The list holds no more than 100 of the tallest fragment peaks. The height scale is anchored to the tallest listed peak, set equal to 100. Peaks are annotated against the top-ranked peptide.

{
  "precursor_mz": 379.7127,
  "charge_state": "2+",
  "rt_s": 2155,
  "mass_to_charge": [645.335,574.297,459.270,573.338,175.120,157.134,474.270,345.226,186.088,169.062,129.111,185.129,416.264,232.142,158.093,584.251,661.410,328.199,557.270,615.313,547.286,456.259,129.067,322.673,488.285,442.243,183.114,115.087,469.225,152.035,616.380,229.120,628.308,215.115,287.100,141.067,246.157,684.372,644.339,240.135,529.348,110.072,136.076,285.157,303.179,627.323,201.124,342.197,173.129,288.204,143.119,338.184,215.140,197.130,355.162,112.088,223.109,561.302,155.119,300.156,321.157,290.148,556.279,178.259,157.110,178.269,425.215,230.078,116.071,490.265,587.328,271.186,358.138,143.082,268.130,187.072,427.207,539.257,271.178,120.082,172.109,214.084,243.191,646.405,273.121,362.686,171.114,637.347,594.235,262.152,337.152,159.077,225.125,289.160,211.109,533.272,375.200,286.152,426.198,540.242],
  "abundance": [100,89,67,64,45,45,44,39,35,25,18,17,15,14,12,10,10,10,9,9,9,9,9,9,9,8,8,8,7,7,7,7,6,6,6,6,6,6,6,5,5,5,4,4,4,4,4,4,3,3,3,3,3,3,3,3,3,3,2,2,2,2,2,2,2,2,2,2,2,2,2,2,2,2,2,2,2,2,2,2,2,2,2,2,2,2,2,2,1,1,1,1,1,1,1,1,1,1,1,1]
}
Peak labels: immonium R-NH3 = 112.09, internal GL-CO = 143.12, y1-H2O = 157.11, a2 = 157.13, y1-NH3 = 158.09, internal AD-CO = 159.08, internal GL = 171.11, y1 = 175.12, b2 = 185.13, internal AD = 187.07, internal DN = 230.08, y2-NH3 = 271.18, internal NGL = 285.16, internal DNG = 287.10, y2 = 288.20, b3 = 300.16, y3-NH3 = 328.20, y3 = 345.23, internal ADNG = 358.14, y4-NH3 = 442.24, y4 = 459.27, y5-NH3 = 557.27, y5 = 574.30, y6-H2O = 627.32, y6-NH3 = 628.31, y6 = 645.34
Rank 1: LADNGLR
Confidence: 99%
Theoretical neutral mass: 757.4083 Da; Cleavages seen: 6 of 6; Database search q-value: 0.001; Protein match: Probable 4-hydroxyphenylpyruvate dioxygenase protein (RHE_CH01745, Q2K9E6); Protein's organism: Rhizobium etli; Measured neutral mass: 757.411 Da; Order taken from the database: none

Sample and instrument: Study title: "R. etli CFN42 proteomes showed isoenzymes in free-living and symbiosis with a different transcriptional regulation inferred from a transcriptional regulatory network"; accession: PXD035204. Sample: Rhizobium etli CFN 42. Comparative proteomics of Rhizobium etli CFN42 grown free-living for 6 h in ammonium-succinate minimal medium versus bacteroids isolated from Phaseolus vulgaris nodules at 18 days post-inoculation. Protein profiles were used to identify condition-specific isoenzymes and to infer transcriptional regulatory networks for each state. Sample conditions: strain: CFN42; material: bacteroids from root nodules; setting: symbiosis with Phaseolus vulgaris; time: 18 days post-inoculation. Digestion of the proteins employed trypsin. Instrument used: LTQ. Fragmentation used: HCD.